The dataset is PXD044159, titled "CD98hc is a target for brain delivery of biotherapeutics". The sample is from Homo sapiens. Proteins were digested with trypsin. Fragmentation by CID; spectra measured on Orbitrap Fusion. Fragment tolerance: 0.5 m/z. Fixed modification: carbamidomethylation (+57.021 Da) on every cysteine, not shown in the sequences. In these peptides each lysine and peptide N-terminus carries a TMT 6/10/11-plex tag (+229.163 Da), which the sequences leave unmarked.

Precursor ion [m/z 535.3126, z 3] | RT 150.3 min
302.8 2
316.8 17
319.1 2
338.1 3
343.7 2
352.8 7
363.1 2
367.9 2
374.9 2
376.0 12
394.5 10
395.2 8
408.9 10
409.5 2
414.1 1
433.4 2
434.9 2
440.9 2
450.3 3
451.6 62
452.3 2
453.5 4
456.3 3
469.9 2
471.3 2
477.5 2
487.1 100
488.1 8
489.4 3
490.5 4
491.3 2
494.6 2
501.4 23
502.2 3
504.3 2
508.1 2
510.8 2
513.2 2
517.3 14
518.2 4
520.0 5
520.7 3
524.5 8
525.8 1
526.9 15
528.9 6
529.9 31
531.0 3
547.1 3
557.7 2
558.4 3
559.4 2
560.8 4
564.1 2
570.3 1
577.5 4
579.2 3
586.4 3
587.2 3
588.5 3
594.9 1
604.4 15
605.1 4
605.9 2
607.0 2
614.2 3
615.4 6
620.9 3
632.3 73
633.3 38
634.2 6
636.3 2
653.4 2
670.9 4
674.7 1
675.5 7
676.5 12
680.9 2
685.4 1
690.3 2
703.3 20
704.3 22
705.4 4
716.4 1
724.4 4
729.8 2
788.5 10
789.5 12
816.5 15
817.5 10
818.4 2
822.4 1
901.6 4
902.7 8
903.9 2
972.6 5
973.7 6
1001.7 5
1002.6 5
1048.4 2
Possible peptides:
1. FVQALLAPCSLR (0.99)
Modified residues: only the fixed ones
Theoretical neutral mass: 1602.9119 Da
Mass error: +2.6 ppm
From protein: Lipase maturation factor 2 (LMF2, Q9BU23)
Position in protein: 651-662
Species: Homo sapiens
Fragment assignments:
- 316.8: y5 2+
- 408.9: y7 2+
- 451.6: b6 2+
- 487.1: b7 2+
- 517.3: y4-H2O
- 586.4: b3-H2O
- 604.4: b3
- 632.3: y5
- 633.3: y5 iso1
- 703.3: y6
- 788.5: b5
- 816.5: y7
- 817.5: y7 iso1
- 901.6: b6
- 972.6: b7